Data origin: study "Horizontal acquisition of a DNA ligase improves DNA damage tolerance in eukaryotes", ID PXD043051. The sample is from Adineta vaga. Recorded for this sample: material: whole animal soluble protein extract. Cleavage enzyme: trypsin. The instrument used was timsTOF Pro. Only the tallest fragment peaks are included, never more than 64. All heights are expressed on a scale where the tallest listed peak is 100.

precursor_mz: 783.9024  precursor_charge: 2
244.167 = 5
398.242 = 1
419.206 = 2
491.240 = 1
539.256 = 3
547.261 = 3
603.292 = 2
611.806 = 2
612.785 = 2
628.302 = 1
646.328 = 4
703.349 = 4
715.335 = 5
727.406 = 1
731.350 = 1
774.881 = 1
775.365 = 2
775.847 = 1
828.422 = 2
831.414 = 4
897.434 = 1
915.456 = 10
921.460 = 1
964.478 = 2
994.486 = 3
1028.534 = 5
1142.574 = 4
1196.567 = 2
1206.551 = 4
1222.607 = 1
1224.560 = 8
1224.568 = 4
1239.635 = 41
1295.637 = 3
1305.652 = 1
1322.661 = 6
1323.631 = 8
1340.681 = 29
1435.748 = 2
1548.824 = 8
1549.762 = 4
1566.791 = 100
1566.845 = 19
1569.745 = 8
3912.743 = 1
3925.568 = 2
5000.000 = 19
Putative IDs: {"RFDQVGQYTEVPK": 0.90}
Calculated monoisotopic mass: 1565.7838 Da
Error: +4.1 ppm
Cleavages seen: 8 of 12
Measured neutral mass: 1565.790 Da
Order not fixed by the main ion series: R1-D3, T9-E10, P12-K13
Fragment ions: {"y2": 244.167, "b3": 419.206, "b9-18^2": 539.256, "b4": 547.261, "b10^2": 612.785, "b5": 646.328, "b6": 703.349, "precursor-18^2": 774.881, "b7": 831.414, "y8": 921.460, "b8": 994.486, "a10": 1196.567, "b10-18": 1206.551, "b10": 1224.568, "a11": 1295.637, "b11": 1323.631, "precursor": 1566.791}